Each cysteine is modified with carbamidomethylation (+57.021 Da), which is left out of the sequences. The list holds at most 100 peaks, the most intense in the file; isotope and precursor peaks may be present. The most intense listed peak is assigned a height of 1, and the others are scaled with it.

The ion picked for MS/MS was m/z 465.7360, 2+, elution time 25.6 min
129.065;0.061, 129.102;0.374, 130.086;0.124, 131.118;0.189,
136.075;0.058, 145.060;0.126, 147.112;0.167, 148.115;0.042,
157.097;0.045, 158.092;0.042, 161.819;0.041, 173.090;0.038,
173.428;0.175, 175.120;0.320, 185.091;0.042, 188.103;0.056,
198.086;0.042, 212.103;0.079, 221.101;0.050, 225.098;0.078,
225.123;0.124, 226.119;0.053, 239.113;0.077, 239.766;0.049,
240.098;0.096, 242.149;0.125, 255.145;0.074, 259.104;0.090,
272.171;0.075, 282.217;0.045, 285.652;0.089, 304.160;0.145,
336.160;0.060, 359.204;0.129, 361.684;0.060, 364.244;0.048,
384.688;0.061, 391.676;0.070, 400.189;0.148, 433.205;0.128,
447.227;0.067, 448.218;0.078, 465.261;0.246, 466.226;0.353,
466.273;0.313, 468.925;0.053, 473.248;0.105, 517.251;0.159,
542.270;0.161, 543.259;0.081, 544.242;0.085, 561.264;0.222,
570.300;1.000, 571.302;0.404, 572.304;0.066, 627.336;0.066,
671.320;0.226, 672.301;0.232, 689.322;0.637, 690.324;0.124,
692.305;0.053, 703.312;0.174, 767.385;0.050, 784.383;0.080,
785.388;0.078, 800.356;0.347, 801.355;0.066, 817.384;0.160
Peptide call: LQQQEER
How sure: almost certain
Other possibilities: n/a
Modifications: none; Formula: C37H63N13O15; Precursor error: +0.8 ppm; Intensity explained: 34%; Protein: A-kinase anchor protein 17A (AKAP17A, Q02040); Observed mass: 929.457 Da; Stretches of unproven order: none
Fragment assignments:
  689.322 y5
  800.356 y6-NH3
  175.120 y1
  672.301 y5-NH3
  671.320 y5-H2O
  561.264 y4
  817.384 y6
  400.189 y6-H2O 2+
  304.160 y2
  433.205 y3
  242.149 b2
  690.324 y5 13C
  225.123 b2-NH3
  544.242 y4-NH3
  543.259 y4-H2O
  801.355 y6-NH3 13C
  336.160 y5-H2O 2+
  158.092 y1-NH3

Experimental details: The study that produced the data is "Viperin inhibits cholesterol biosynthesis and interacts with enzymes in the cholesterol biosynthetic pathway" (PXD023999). Taxonomy: Homo sapiens. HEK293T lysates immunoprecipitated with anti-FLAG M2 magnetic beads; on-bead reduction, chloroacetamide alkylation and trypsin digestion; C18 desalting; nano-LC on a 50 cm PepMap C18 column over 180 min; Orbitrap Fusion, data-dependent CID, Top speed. Experimental condition: strain: HEK293T; material: cells; genotype: 3x-FLAG-viperin overexpression; treatment: anti-FLAG pull-down; extract: anti-FLAG immunoprecipitation. The enzyme used for digestion was trypsin. The mass spectrometer used was Orbitrap Fusion, with HCD as the fragmentation method.